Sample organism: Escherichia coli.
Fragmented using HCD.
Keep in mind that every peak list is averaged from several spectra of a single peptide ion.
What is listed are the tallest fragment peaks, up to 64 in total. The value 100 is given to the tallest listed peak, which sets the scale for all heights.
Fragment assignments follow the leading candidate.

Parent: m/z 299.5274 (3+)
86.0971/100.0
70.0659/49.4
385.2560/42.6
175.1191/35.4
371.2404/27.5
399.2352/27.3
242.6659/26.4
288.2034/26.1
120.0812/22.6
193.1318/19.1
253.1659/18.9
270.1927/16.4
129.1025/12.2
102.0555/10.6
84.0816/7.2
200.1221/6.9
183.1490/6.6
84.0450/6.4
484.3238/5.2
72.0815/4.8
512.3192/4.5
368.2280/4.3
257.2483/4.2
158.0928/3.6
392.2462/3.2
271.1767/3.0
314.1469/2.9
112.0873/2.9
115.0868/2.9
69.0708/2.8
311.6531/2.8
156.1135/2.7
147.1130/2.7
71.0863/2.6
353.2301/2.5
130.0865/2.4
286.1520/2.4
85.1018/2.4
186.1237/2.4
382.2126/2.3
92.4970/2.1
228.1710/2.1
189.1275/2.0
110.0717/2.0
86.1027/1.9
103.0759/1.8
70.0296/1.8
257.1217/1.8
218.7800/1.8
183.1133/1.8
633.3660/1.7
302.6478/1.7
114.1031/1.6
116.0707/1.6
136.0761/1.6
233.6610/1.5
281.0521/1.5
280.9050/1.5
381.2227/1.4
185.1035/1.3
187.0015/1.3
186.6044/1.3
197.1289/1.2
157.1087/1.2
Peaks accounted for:
mz,ion
175.1191,y1
288.2034,y2
385.2560,y3
193.1318,y3^2
392.2462,y6^2
270.1927,b2
399.2352,b3
200.1221,b3^2
512.3192,b4
157.1087,y1-18
158.0928,y1-17
271.1767,y2-17
368.2280,y3-17
253.1659,b2-17
381.2227,b3-18
382.2126,b3-17
371.2404,a3
484.3238,a4
286.1520,internal-RE
70.0659,imm P
84.0450,imm E-18
86.0971,imm L/I
102.0555,imm E
112.0873,imm R-17
Proposed sequence: LRELPLR
Certainty: 99%
Also possible: none
Mods: none
Protein: tRNA uridine 5-carboxymethylaminomethyl modification enzyme MnmG (mnmG, P0A6U3)
Location: 187-193
Residues whose order the peaks leave open: none